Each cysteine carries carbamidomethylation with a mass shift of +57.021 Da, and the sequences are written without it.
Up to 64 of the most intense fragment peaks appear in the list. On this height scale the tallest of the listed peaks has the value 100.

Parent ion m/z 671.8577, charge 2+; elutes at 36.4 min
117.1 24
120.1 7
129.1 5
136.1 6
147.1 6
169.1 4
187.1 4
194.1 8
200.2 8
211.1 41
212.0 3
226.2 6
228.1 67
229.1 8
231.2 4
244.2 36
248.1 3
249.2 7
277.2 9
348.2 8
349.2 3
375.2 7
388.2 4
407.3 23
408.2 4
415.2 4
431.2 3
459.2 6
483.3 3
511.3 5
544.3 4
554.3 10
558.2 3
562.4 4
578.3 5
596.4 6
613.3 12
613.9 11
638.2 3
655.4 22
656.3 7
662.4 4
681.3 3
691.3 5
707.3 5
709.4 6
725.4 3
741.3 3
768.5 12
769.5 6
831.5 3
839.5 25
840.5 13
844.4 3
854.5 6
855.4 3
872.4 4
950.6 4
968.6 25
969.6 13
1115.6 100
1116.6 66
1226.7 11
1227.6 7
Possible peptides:
1. VQFEALTFYPK (confidence 99%)
Error: +2.9 ppm
Cleavages seen: 9 of 10
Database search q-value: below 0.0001
Source protein: DNA-directed RNA polymerase subunit Rpo7 (rpo7, A9A1F2)
Protein positions: 70-80
Organism: Nitrosopumilus maritimus
Precursor neutral mass: 1341.701 Da
Fragment annotation: 1115.6 [y9], 228.1 [b2], 1116.6 [y9 isotope], 211.1 [b2-NH3], 244.2 [y2], 968.6 [y8], 839.5 [y7], 407.3 [y3], 655.4 [y5], 840.5 [y7 isotope], 969.6 [y8 isotope], 613.3 [y10-H2O(2+)], 768.5 [y6], 1226.7 [y10-NH3], 554.3 [y4], 200.2 [a2], 656.3 [y5 isotope], 120.1 [imm F], 1227.6 [y10-NH3 isotope], 375.2 [b3], 226.2 [y2-H2O], 147.1 [y1], 769.5 [y6 isotope], 136.1 [imm Y], 129.1 [y1-H2O], 408.2 [y3 isotope], 950.6 [y8-H2O]

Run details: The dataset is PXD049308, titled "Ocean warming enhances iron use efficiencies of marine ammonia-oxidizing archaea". Sample from Nitrosopumilus maritimus SCM1. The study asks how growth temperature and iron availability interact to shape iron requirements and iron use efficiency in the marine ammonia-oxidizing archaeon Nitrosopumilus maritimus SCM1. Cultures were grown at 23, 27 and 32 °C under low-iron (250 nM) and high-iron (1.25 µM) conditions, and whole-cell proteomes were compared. Conditions of this sample: strain: SCM1; material: whole cells; medium: trace metal clean medium with 1 mM ammonia. Digestion: trypsin. Spectrometer: Orbitrap Fusion. Fragment masses are of low resolution, good to about 0.5 m/z.